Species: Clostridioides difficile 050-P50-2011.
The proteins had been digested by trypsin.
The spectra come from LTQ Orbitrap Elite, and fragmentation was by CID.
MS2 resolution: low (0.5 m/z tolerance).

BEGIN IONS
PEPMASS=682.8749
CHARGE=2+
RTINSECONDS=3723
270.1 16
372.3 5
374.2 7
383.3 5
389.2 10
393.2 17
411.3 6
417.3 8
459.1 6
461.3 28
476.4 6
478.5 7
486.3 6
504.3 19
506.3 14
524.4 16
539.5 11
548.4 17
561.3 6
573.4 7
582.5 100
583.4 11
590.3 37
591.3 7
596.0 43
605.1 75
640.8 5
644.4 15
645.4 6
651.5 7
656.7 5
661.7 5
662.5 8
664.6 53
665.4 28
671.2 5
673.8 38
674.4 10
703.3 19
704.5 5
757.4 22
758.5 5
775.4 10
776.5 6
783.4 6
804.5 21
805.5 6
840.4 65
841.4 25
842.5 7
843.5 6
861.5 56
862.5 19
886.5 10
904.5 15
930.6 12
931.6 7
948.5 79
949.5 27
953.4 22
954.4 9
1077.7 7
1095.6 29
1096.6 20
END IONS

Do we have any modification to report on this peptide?
None.

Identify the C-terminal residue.
That is lysine (K).

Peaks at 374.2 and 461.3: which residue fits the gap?
The interval measures 87.1 and matches serine (S), residue mass 87.0.

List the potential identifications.
GVLFSGTIESNLK, almost certain, 99%

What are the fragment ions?
mz,ion
270.1,b3
374.2,y3
389.2,a4
417.3,b4
461.3,y4
476.4,a5
486.3,b5-H2O
504.3,b5
548.4,y10++
561.3,b6
590.3,y5
591.3,y5 M+1
596.0,y11-H2O++
605.1,y11++
644.4,b7-H2O
645.4,b7-H2O M+1
662.5,b7
673.8,parent-H2O++
703.3,y6
704.5,y6 M+1
757.4,b8-H2O
775.4,b8
776.5,b8 M+1
804.5,y7
805.5,y7 M+1
861.5,y8
862.5,y8 M+1
886.5,b9-H2O
904.5,b9
930.6,y9-H2O
948.5,y9
949.5,y9 M+1
1095.6,y10
1096.6,y10 M+1